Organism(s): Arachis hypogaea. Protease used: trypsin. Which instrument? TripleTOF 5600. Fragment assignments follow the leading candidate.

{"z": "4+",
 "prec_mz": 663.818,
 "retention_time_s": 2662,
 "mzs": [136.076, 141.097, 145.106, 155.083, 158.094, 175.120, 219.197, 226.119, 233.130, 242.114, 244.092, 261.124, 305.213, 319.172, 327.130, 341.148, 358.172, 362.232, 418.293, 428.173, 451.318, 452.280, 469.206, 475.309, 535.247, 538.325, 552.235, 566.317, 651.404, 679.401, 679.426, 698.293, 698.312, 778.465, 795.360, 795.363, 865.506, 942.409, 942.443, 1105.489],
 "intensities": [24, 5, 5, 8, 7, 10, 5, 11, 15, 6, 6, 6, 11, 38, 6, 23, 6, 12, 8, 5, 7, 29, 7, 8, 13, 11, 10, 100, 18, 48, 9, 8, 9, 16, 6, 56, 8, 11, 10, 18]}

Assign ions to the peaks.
{"175.120": "y1", "319.172": "y3", "535.247": "y5", "698.312": "y6", "795.363": "y7", "942.443": "y8", "1105.489": "y9", "452.280": "b1", "566.317": "b2", "679.401": "b3", "778.465": "b4", "865.506": "b5", "158.094": "y1-17", "341.148": "y6-17^2", "538.325": "a2", "651.404": "a3", "155.083": "int(PG)", "226.119": "int(PGA)", "233.130": "int(PY-28)", "242.114": "int(SPG)", "244.092": "int(DQ)", "261.124": "int(PY)", "469.206": "int(PGADQ)", "136.076": "imm. Y", "305.213": "whole tag"}

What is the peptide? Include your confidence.
(itraq8)-FNIVSPGADQTIYFPYTDGSR, probability 0.99

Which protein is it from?
Sucrose synthase (Ahy_A01g001757, A0A445EPP4), residues 519 to 539; number of other genes with the same peptide: 1.

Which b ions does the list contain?
b1, b2, b3, b4 and b5.